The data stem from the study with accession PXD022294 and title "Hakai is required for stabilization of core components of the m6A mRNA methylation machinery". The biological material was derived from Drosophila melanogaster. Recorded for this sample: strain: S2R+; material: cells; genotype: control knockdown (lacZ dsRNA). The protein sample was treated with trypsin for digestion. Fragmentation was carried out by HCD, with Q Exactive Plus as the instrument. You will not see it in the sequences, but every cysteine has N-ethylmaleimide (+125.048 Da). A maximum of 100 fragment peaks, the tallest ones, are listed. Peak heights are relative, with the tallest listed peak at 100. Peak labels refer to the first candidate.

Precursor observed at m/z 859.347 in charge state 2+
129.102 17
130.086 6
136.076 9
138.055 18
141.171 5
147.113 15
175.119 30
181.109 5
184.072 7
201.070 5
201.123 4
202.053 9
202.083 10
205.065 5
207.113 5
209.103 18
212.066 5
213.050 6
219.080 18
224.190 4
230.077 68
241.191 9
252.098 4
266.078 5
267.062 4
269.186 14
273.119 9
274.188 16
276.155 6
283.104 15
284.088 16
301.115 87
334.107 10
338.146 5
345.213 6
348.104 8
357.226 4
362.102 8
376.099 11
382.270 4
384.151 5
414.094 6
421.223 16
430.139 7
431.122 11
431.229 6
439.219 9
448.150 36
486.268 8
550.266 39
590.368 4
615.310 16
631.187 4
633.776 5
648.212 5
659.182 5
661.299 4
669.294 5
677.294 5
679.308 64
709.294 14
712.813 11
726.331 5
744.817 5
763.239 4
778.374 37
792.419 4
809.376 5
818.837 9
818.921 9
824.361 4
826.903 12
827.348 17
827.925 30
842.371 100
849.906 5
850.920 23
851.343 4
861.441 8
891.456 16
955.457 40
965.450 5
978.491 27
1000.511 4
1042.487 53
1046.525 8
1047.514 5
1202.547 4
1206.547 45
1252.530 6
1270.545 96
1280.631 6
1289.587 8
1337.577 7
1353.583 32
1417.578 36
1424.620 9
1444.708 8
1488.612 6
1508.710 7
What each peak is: y1 175.12; y2 274.19; y3 421.22; y4 550.27; y5 679.31; y6 842.37; y7 955.46; y8 1042.49; y9 1270.55; y10 1417.58; y10 2+ 709.29; y11 1488.61; y11 2+ 744.82; b2 230.08; b3 301.12; b4 448.15; b6 763.24; y3-CH4SO 357.23; y4-CH4SO 486.27; y5-CH4SO 615.31; y5-H2O 661.30; y6-CH4SO 778.37; y6-H2O 824.36; y7-CH4SO 891.46; y8-CH4SO 978.49; y9-CH4SO 1206.55; y9-H2O 1252.53; y10-CH4SO 1353.58; y10-CH4SO 2+ 677.29; y11-CH4SO 1424.62; y11-CH4SO 2+ 712.81; b2-H2O 212.07; b2-NH3 213.05; b3-H2O 283.10; b3-NH3 284.09; b4-CH4SO 384.15; b4-H2O 430.14; b4-NH3 431.12; b5-NH3 659.18; a2 202.08; a3 273.12; prec-CH4SO 2+ 827.35; int(SL) 201.12; int(AM[Oxidation]) 219.08; int(DAM[Oxidation]) 334.11; int(M[Oxidation]C-CO) 348.10; int(M[Oxidation]C) 376.10; immonium Y 136.08
Candidate: NDAM[Oxidation]CSLYEEM[Oxidation]VR
ID confidence: 0.99
Also possible: none close
Molecular formula: C69H108N18O27S3 | Bond coverage: 11 of 12 | Protein: RE02581p (Nrd1, Q5U158) | Protein positions: 651-663 | Protein's organism: Drosophila melanogaster | Order not shown by the fragments: N1-D2